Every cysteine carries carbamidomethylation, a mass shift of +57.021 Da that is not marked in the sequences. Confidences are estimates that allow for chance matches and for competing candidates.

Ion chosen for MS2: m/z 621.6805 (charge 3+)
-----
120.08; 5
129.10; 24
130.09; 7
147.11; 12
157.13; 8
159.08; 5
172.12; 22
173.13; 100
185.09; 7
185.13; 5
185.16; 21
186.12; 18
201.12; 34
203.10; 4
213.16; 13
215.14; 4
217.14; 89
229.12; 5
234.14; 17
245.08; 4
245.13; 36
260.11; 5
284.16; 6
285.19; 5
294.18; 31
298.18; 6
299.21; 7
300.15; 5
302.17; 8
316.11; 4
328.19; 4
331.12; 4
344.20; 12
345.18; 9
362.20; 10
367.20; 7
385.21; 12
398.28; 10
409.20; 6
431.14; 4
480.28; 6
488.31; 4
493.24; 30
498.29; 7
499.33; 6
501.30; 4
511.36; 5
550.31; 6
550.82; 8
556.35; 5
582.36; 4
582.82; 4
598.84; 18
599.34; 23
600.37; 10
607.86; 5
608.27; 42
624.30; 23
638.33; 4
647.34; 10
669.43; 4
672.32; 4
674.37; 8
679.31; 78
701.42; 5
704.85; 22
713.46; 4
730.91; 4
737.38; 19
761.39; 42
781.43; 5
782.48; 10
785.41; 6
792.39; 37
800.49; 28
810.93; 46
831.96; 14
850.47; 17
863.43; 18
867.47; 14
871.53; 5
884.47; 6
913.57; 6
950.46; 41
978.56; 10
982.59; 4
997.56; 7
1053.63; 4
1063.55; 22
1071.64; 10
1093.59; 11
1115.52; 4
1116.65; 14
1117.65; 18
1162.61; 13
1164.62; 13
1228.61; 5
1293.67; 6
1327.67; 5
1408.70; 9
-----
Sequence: SLTTLGKVISALADMQSK (confident)
Formula: C80H143N21O27S
Calculated monoisotopic mass: 1862.0183 Da
Precursor error: +0.7 ppm
Intensity explained: 52%
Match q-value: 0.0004
Organism: Homo sapiens
Precursor neutral mass: 1862.020 Da
Assignments: 147.11 y_1+, 234.14 y_2+, 362.20 y_3+, 493.24 y_4+, 608.27 y_5+, 679.31 y_6+, 792.39 y_7+, 863.43 y_8+, 950.46 y_9+, 1063.55 y_10+, 1162.61 y_11+, 674.37 y_13++, 730.91 y_14++, 781.43 y_15++, 831.96 y_16++, 201.12 b_2+, 302.17 b_3+, 701.42 b_7+, 800.49 b_8+, 913.57 b_9+, 1071.64 b_11+, 129.10 y_1-H2O+, 130.09 y_1-NH3+, 345.18 y_3-NH3+, 284.16 b_3-H2O+, 385.21 b_4-H2O+, 498.29 b_5-H2O+, 782.48 b_8-H2O+, 982.59 b_10-H2O+, 1053.63 b_11-H2O+, 173.13 a_2+, 157.13 internal AL-CO, 159.08 internal SA, 185.09 internal TT-H2O, 185.13 internal AL, 185.16 internal VI-CO, 186.12 internal GK, 203.10 internal TT, 213.16 internal VI, 215.14 internal LT, 260.11 internal MQ, 285.19 internal GKV, 299.21 internal LGK, 300.15 internal LAD, 398.28 internal LGKV
Likely co-fragmented peptide: MLVLDEADKLLSQDFK (3+), giving 245.13 b_2+, 294.18 y_2+, 344.20 b_3+, 624.30 y_5+, 737.38 y_6+, 850.47 y_7+, 978.56 y_8+, 1093.59 y_9+, 1164.62 y_10+, 1293.67 y_11+, 1408.70 y_12+

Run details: Digest: trypsin. Measurements were performed with Orbitrap Fusion as the instrument.